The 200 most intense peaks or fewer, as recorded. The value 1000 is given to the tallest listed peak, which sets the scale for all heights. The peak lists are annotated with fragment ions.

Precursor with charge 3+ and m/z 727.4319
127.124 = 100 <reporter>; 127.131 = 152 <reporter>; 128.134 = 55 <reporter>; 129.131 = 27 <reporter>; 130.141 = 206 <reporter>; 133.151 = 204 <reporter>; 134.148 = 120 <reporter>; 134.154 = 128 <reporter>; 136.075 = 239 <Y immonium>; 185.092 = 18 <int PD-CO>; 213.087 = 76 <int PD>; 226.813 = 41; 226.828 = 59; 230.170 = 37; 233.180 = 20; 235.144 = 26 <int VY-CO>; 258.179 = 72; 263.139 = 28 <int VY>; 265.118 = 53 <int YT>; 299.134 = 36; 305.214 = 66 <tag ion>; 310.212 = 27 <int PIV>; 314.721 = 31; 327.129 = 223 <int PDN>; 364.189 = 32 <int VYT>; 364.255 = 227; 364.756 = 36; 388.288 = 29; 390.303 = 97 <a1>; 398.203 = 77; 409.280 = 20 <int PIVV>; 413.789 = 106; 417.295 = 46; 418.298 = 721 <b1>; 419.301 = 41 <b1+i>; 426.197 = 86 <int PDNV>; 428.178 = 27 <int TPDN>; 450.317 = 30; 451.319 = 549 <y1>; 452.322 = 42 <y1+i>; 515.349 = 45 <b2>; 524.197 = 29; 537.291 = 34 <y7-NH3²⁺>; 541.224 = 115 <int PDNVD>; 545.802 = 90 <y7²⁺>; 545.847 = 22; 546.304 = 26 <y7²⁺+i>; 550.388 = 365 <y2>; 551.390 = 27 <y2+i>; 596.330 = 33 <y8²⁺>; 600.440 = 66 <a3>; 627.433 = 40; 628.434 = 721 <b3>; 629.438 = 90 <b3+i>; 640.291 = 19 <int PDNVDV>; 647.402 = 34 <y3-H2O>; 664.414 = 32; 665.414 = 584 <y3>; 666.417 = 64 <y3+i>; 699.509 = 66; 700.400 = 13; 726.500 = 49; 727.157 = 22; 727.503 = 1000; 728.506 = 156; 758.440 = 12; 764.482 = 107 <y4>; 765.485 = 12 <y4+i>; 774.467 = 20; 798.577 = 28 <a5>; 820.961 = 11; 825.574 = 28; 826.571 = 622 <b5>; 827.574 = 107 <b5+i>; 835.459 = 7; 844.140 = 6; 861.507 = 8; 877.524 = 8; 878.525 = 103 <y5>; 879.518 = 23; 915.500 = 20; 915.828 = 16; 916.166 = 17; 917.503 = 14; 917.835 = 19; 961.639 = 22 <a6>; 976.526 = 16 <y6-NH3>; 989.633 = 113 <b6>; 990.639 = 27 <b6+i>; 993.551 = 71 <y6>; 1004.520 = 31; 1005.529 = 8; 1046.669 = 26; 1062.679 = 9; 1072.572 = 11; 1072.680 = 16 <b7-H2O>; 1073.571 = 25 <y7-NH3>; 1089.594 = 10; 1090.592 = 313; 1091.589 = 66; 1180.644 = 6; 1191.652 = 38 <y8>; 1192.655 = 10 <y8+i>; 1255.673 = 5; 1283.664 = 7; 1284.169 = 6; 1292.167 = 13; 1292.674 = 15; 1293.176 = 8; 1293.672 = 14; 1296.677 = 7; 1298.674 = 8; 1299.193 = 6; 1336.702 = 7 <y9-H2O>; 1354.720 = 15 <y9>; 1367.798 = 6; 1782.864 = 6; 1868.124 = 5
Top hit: (+304.21)-LPIVVYTPDNVDVK(+304.21)
How sure: 0.99
Elemental formula: C89[13C]14H168N18[15N]4O28 | Explained intensity: 70% | Bonds covered: 12 of 13 | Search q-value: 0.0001 | Measured neutral mass: 2179.274 Da | Residues the ladder does not order: none

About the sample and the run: Proteins were proteolysed with trypsin. The instrument in this experiment was Orbitrap Fusion Lumos.